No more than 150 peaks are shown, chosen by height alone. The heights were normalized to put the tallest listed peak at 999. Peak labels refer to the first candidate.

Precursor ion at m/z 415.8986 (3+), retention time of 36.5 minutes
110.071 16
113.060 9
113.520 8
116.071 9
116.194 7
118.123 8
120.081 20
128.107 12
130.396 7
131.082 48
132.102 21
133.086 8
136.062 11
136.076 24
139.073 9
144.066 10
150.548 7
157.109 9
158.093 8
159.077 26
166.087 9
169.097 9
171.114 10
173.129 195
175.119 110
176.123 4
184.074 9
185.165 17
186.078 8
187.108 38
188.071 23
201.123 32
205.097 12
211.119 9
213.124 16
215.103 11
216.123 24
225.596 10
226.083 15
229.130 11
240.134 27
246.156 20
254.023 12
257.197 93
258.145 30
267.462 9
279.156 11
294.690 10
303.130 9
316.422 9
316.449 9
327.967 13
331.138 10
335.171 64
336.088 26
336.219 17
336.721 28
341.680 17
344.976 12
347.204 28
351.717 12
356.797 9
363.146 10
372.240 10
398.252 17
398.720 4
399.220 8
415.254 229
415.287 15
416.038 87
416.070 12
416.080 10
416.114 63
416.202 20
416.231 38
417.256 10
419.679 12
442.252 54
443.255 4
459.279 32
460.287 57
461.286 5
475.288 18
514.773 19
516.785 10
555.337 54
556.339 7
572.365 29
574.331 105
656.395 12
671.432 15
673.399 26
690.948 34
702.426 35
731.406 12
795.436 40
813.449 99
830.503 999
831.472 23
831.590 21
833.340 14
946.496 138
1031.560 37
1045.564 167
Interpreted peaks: 175.119 y_1 +R; 246.156 y_2 +A; 347.204 y_3 +T; 460.287 y_4 +L; 574.331 y_5 +N; 702.426 y_6 +K; 351.717 y_6++; 831.472 y_7 +E; 946.496 y_8 +D; 1045.564 y_9 +V; 201.123 b_2 +TV; 157.109 y_1-H2O; 158.093 y_1-NH3; 229.130 y_2-NH3; 279.156 y_5-NH3++; 514.773 y_9-NH3++; 173.129 a_2; 176.123 y_1 isotope; 461.286 y_4 isotope
Shortlist:
#1 TVVDEKNLTAR (99%)
Modified residues: none; Formula: C52H92N16O19; Intensity explained: 25%; Backbone bonds with an ion: 9 of 10; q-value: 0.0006; Protein: Caspase-5 (CASP5, P51878); Observed mass: 1244.674 Da

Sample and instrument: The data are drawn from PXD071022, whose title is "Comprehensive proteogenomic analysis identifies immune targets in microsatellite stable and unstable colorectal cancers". Sample source (organism): Homo sapiens. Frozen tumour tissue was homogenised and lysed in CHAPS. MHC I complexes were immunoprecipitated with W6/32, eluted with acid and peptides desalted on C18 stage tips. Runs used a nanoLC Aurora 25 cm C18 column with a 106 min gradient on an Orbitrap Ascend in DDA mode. Conditions of this sample: material: primary tumor tissue (colon); clinical group: colorectal adenocarcinoma; extract: HLA class I peptides (W6/32 immunoprecipitation). The peptides under study were measured in the absence of a protease digestion step. The spectra were recorded on Orbitrap Ascend.